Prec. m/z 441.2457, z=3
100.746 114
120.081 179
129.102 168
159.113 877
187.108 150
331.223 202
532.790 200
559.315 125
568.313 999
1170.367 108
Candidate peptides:
1) SVATFSLAVDRR - 90%
Mods: none; Chemical formula: C57H96N18O18; Explained intensity: 88%; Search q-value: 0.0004; Stretches of unproven order: S1-V2, T4-D10
Fragment ions: 568.313: y10²⁺, 159.113: a2, 331.223: y2, 532.790: y9²⁺, 120.081: immonium F, 187.108: b2, 559.315: y10-H2O²⁺

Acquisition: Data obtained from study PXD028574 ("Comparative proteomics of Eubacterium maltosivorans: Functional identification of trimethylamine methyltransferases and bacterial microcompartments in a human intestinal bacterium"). This one is from Eubacterium maltosivorans. The sample: material: cells; medium: basal medium with 2.5 g/L peptone and 2.5 g/L yeast extract; treatment: betaine; dose: 20 mM; time: late exponential phase. Proteins were cut into peptides with trypsin. Acquisition details: instrument Orbitrap Exploris 480, fragmentation HCD.